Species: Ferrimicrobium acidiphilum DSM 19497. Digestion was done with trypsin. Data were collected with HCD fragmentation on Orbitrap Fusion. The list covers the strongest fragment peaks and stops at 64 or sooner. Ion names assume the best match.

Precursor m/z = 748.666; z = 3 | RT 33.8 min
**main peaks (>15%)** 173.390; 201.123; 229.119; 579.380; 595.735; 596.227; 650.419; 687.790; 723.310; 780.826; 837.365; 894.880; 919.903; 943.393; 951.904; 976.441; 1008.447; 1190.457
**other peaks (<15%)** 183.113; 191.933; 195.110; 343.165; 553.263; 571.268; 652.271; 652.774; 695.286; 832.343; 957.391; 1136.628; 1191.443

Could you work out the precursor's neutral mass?
M = (m/z − 1.00728) × 3 = 2242.976 Da.

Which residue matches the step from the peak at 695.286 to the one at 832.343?
Between the peaks lies a gap of 137.057, matching histidine (H), for which the residue mass is 137.059.

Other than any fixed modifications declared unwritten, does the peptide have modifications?
Yes, the peptide bears oxidation on M19.

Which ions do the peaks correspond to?
695.286  y6
832.343  y7
1190.457  y11
595.735  y11^2
652.271  y12^2
687.790  y13^2
723.310  y14^2
780.826  y15^2
837.365  y16^2
894.880  y17^2
951.904  y18^2
1008.447  y19^2
229.119  b2
571.268  b5
919.903  y18-CH4SO^2
943.393  y18-NH3^2
976.441  y19-CH4SO^2
553.263  b5-H2O
201.123  a2
343.165  internal-LND
652.774  y12^2 iso1

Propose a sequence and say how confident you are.
- EVLNDLDAAIGDADHGSNM(+15.99)DR: 99%

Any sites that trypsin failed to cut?
No, none.

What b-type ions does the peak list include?
b2 and b5.

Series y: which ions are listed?
y6, y7, y11, y12, y13, y14, y15, y16, y17, y18 and y19.

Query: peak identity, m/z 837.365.
m/z 837.365 = y16^2; the last 16 residues (LDAAIGDADHGSNMDR), charge 2+.